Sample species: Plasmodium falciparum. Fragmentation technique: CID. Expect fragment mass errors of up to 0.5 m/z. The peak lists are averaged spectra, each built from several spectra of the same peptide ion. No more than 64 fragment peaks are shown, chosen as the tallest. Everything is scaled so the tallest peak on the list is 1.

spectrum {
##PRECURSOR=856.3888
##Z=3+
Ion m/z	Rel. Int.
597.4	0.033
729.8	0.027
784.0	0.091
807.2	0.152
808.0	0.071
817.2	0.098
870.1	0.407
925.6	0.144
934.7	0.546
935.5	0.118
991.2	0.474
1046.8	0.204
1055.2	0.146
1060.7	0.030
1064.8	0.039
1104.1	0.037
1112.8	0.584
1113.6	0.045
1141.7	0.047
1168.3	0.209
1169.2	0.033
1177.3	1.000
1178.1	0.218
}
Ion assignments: 597.4 -> y10++ | 784.0 -> y13++ | 870.1 -> y15++ | 925.6 -> y16-H2O++ | 934.7 -> y16++ | 991.2 -> y17++ | 1055.2 -> y18++ | 1064.8 -> y9+ | 1112.8 -> y19++ | 1168.3 -> y20-H2O++ | 1177.3 -> y20++
Hits:
- TLEDQLEGDDEEEDIFDKVAEK [0.90]
Modifications: none
Elemental formula: C108H167N25O47
Calculated mass: 2566.1446 Da
Order not shown by the fragments: T1-L2, G8-D9, D10-E12, D14-K22